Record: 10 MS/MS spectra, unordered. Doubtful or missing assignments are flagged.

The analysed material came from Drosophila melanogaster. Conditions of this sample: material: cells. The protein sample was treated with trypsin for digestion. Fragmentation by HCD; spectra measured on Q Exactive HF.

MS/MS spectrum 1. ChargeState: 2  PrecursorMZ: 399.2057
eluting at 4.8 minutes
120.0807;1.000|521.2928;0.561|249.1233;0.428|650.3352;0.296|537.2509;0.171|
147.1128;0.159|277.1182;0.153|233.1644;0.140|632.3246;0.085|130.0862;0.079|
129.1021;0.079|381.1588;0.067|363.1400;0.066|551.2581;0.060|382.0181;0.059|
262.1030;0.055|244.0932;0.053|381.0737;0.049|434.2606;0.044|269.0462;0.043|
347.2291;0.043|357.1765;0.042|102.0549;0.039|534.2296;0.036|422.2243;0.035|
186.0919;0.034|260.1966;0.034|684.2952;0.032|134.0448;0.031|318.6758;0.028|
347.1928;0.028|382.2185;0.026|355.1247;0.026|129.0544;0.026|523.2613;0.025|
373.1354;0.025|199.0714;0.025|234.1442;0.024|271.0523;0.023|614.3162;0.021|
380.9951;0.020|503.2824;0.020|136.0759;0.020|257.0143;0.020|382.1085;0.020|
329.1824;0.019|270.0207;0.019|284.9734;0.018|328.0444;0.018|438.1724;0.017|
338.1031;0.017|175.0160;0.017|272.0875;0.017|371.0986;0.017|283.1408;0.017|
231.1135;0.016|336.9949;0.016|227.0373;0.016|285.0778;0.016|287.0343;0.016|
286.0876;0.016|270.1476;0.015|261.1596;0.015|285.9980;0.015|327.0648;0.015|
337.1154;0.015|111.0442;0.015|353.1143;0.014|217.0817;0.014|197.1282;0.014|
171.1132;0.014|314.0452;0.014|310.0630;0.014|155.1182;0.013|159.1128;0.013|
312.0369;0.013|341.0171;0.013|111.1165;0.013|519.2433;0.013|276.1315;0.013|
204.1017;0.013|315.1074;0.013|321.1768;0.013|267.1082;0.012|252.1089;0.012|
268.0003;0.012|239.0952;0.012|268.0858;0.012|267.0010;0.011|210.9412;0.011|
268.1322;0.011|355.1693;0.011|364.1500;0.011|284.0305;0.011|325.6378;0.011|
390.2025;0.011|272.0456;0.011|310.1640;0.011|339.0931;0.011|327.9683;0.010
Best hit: FESSSIK, very high, 98%
Modified residues: none
Theoretical neutral mass: 796.3967 Da
Error: +0.2 ppm
Backbone bonds with an ion: 6 of 6
Peak labels: 102.0549 E immonium, 120.0807 F immonium, 129.1021 y1-H2O, 130.0862 y1-NH3, 147.1128 y1, 199.0714 int. ES-H2O, 217.0817 int. ES, 244.0932 int. SSS-H2O, 249.1233 a2, 260.1966 y2, 262.1030 int. SSS, 277.1182 b2, 347.2291 y3, 364.1500 b3, 390.2025 precursor-H2O^2, 434.2606 y4, 503.2824 y5-H2O, 521.2928 y5, 632.3246 y6-H2O, 650.3352 y6

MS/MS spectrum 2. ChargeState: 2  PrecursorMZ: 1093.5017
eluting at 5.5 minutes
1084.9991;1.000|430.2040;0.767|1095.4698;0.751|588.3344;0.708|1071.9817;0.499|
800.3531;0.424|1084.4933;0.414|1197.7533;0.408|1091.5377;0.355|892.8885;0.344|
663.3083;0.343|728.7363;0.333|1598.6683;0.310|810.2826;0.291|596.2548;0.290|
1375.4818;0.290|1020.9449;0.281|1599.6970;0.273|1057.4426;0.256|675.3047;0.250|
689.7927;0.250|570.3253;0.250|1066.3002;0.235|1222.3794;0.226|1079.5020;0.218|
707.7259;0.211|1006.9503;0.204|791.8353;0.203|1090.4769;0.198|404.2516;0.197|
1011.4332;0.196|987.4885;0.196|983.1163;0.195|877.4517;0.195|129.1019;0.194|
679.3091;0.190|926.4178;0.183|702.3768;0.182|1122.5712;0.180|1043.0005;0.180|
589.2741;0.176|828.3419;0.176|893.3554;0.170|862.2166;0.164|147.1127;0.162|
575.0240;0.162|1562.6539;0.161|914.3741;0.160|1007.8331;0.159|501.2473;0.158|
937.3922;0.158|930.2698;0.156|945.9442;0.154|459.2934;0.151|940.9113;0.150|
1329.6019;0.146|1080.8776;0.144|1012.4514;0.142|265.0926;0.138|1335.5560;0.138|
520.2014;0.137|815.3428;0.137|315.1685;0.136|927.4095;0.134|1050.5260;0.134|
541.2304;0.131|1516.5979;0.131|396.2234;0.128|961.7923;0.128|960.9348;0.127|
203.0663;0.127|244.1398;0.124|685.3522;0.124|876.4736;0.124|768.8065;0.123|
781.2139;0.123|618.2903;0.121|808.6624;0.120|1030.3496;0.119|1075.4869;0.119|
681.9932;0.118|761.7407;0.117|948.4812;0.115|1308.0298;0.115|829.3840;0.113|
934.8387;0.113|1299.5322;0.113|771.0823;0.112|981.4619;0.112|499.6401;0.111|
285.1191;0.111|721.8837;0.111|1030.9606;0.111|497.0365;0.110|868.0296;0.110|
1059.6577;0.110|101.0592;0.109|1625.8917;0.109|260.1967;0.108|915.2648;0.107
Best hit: SRADASSGFTDGSASSNPSGSLK, high, 90%
Modified residues: none
Theoretical neutral mass: 2184.9883 Da
Error: +0.2 ppm
Backbone bonds with an ion: 9 of 22
Peak labels: 129.1019 y1-H2O, 147.1127 y1, 244.1398 b2, 260.1967 y2, 404.2516 y4, 430.2040 b4, 570.3253 y6-H2O, 588.3344 y6, 675.3047 b7, 685.3522 y7-NH3, 702.3768 y7, 927.4095 y20-H2O^2, 1011.4332 b22-H2O^2, 1084.4933 precursor-H2O^2, 1084.9991 precursor-H2O^2+i, 1091.5377 y12, 1095.4698 b11, 1598.6683 b17

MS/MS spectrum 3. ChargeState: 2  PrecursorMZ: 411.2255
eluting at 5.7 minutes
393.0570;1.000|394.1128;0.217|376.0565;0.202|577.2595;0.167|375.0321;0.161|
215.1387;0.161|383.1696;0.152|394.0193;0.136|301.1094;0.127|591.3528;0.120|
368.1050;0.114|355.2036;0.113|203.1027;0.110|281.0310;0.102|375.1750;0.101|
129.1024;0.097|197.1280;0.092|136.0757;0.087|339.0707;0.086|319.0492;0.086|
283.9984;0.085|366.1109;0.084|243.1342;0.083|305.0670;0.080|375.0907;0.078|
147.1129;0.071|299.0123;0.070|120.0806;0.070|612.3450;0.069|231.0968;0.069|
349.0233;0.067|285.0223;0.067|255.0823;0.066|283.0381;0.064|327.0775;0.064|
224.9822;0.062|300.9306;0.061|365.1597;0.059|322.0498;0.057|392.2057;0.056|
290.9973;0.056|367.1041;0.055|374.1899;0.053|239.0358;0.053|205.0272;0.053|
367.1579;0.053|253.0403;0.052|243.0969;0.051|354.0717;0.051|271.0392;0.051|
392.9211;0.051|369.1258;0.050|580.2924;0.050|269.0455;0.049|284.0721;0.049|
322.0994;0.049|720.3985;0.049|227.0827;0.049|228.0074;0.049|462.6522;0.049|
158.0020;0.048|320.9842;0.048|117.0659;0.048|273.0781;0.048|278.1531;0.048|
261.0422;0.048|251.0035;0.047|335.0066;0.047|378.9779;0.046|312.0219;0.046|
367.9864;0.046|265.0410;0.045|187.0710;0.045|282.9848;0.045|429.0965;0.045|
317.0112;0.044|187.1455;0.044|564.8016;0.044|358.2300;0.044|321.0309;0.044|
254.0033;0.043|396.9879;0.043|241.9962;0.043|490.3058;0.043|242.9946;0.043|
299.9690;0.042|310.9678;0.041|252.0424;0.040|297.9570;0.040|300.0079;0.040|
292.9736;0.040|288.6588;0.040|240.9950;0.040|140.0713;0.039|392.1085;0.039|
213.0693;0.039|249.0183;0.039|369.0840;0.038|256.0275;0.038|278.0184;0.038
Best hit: TETLVMK, high, 90%
Modified residues: none
Theoretical neutral mass: 820.4364 Da
Error: +0.0 ppm
Backbone bonds with an ion: 5 of 6
Peak labels: 129.1024 y1-H2O, 147.1129 y1, 203.1027 a2, 231.0968 b2, 278.1531 y2, 490.3058 y4, 591.3528 y5, 720.3985 y6

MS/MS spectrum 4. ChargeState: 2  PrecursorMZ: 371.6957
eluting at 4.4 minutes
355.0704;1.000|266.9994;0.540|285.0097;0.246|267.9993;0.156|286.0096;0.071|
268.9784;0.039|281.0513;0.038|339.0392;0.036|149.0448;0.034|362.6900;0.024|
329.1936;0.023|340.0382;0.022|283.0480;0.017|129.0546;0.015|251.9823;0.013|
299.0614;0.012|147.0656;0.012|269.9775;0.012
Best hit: QGDIGPR, low, 60%; alternatively something else, low, 40%
Peak labels: 329.1936 y3, 362.6900 precursor-H2O^2

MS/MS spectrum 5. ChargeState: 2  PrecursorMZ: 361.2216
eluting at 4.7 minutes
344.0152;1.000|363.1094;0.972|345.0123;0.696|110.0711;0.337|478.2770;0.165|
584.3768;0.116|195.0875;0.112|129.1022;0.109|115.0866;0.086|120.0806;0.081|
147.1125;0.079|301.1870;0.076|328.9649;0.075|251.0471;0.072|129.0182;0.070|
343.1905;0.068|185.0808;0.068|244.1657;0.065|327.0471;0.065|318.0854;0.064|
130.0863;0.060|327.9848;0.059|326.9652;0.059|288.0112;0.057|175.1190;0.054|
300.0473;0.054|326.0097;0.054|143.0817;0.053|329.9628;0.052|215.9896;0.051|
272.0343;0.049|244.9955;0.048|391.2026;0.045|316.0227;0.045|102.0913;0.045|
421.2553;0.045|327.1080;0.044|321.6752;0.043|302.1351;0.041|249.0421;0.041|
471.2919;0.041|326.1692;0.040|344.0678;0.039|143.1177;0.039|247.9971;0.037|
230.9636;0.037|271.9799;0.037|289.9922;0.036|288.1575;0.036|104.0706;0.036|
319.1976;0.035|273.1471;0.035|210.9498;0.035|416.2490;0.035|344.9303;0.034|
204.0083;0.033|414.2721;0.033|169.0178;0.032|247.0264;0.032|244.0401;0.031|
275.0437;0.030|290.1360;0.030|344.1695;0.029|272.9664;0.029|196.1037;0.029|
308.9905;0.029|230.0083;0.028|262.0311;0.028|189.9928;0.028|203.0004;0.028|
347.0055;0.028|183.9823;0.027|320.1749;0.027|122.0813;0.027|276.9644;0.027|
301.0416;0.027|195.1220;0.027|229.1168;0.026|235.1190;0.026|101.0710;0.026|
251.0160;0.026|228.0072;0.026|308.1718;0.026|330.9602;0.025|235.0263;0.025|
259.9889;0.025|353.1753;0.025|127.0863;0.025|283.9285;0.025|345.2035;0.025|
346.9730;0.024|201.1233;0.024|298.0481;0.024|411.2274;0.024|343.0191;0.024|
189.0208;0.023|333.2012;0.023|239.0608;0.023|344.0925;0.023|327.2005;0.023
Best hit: HGLIGPK, very high, 98%
Modified residues: none
Theoretical neutral mass: 720.4283 Da
Error: +0.5 ppm
Backbone bonds with an ion: 6 of 6
Peak labels: 110.0711 H immonium, 129.1022 y1-H2O, 130.0863 y1-NH3, 147.1125 y1, 195.0875 b2, 244.1657 y2, 301.1870 y3, 308.1718 b3, 414.2721 y4, 421.2553 b4, 478.2770 b5, 584.3768 y6

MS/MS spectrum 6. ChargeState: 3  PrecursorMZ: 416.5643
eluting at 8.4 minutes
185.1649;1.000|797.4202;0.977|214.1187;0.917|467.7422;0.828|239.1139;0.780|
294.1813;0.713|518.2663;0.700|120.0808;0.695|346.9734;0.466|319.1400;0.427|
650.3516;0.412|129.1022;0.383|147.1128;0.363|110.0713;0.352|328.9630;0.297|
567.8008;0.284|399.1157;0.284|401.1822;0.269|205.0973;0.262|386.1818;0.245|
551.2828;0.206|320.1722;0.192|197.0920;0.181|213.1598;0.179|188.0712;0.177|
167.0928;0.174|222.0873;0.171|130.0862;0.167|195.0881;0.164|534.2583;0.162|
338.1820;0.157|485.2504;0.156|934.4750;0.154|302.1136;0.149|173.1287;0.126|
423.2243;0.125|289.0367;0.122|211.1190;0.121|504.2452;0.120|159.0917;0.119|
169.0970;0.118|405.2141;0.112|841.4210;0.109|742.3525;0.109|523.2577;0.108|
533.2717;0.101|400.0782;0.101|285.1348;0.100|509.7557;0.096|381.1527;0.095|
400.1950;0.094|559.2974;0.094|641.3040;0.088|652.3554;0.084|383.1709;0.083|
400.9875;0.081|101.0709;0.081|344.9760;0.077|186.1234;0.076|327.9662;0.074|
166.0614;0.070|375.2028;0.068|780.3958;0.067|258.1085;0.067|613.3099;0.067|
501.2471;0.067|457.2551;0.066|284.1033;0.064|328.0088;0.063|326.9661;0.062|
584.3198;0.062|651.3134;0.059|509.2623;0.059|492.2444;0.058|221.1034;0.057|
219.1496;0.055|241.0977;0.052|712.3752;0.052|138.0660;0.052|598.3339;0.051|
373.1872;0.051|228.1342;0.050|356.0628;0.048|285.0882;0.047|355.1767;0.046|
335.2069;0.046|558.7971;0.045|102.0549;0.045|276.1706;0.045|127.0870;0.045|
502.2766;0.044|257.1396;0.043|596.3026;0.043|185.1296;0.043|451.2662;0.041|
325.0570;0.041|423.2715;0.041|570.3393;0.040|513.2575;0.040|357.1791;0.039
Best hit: LVTHFVQEFK, very high, 99%
Modified residues: none
Theoretical neutral mass: 1246.6710 Da
Error: +0.0 ppm
Backbone bonds with an ion: 9 of 9
Peak labels: 101.0709 Q immonium, 102.0549 E immonium, 110.0713 H immonium, 120.0808 F immonium, 129.1022 y1-H2O, 130.0862 y1-NH3, 147.1128 y1, 185.1649 a2, 211.1190 int. TH-CO, 213.1598 b2, 221.1034 int. TH-H2O, 228.1342 int. VQ, 239.1139 int. TH, 257.1396 int. HF-CO, 258.1085 int. QE, 276.1706 y2-H2O, 285.1348 int. HF, 294.1813 y2, 320.1722 int. VTH-H2O, 338.1820 int. VTH, 357.1791 int. VQE, 375.2028 int. FVQ, 386.1818 int. THF, 405.2141 y3-H2O, 423.2243 y3, 423.2715 a4, 451.2662 b4, 467.7422 y7^2, 485.2504 int. VTHF, 504.2452 int. FVQE, 509.2623 y8-H2O^2, 509.7557 y8-NH3^2, 518.2663 y8^2, 533.2717 y4-H2O, 534.2583 y4-NH3, 551.2828 y4, 558.7971 y9-H2O^2, 567.8008 y9^2, 570.3393 a5, 598.3339 b5, 650.3516 y5, 780.3958 y6-NH3, 797.4202 y6, 934.4750 y7

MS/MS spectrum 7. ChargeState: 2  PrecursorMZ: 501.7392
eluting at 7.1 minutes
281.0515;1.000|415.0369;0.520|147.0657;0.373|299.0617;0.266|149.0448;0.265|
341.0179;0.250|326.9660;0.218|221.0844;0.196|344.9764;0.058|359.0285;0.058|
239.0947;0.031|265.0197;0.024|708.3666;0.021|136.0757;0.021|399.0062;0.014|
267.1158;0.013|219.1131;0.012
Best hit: YMQELYR, low, 60%; alternatively something else, low, 40%
Peak labels: 136.0757 Y immonium, 267.1158 a2, 708.3666 y5

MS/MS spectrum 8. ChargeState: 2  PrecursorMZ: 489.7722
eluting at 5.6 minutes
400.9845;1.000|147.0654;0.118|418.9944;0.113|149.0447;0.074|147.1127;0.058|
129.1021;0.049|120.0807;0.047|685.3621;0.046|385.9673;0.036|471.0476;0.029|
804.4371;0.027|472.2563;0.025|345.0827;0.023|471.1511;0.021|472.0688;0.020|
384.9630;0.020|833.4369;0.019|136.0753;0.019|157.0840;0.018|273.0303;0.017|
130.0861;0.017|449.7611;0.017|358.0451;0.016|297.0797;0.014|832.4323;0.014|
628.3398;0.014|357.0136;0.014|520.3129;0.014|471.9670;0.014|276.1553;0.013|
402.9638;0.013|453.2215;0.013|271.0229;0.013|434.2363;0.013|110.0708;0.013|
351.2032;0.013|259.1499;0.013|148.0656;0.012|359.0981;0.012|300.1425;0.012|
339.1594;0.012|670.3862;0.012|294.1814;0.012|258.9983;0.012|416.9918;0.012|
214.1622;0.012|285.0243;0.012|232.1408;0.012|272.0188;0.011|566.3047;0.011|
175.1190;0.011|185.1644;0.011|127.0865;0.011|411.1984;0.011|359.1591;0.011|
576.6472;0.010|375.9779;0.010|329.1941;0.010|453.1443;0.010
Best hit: SRDVGLGFK, high, 90%
Modified residues: none
Theoretical neutral mass: 977.5294 Da
Error: +0.4 ppm
Backbone bonds with an ion: 3 of 8
Peak labels: 120.0807 F immonium, 129.1021 y1-H2O, 130.0861 y1-NH3, 147.1127 y1, 294.1814 y2, 351.2032 y3, 628.3398 b6, 685.3621 b7, 804.4371 a8, 832.4323 b8

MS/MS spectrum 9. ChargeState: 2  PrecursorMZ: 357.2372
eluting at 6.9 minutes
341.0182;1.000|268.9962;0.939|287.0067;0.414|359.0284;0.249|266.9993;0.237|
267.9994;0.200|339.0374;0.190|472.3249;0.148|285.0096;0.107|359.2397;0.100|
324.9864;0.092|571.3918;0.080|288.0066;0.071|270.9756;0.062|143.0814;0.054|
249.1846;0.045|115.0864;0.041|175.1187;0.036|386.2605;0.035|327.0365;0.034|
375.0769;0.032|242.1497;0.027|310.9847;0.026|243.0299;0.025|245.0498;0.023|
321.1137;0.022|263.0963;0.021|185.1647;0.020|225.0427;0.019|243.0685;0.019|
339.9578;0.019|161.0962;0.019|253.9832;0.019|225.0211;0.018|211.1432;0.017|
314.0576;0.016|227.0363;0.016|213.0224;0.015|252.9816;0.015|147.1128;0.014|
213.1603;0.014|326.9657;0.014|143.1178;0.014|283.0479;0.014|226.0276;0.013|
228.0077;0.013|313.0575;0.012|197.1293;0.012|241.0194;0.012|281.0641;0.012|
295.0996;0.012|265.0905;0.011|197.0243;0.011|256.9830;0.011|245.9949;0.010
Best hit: none found

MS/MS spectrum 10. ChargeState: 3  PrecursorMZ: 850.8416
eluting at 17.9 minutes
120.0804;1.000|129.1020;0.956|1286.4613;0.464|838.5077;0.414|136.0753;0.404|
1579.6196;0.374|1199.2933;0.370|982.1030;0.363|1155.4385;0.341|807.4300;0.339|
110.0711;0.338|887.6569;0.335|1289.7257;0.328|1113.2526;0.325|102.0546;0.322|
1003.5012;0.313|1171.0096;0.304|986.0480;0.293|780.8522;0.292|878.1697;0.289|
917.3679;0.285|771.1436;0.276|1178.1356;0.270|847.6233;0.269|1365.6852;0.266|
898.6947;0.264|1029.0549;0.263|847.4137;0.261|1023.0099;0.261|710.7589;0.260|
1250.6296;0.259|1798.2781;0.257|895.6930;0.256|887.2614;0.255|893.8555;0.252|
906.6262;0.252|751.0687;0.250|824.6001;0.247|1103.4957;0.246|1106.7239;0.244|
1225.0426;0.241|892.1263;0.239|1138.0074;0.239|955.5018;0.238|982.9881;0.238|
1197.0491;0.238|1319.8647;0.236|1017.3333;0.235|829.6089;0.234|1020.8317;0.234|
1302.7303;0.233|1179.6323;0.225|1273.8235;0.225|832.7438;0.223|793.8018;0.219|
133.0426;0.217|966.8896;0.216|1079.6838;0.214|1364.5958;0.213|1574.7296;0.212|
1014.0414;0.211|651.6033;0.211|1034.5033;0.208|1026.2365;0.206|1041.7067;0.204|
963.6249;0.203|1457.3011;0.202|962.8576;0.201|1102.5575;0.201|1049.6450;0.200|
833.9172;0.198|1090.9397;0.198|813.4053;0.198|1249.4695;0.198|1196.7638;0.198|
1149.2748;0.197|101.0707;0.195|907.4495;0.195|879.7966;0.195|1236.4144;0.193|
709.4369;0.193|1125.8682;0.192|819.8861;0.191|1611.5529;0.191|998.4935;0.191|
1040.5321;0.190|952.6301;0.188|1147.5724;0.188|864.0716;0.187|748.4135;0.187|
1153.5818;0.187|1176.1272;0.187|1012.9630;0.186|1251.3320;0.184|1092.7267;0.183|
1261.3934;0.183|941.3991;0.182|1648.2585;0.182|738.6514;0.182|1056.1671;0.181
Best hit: unidentified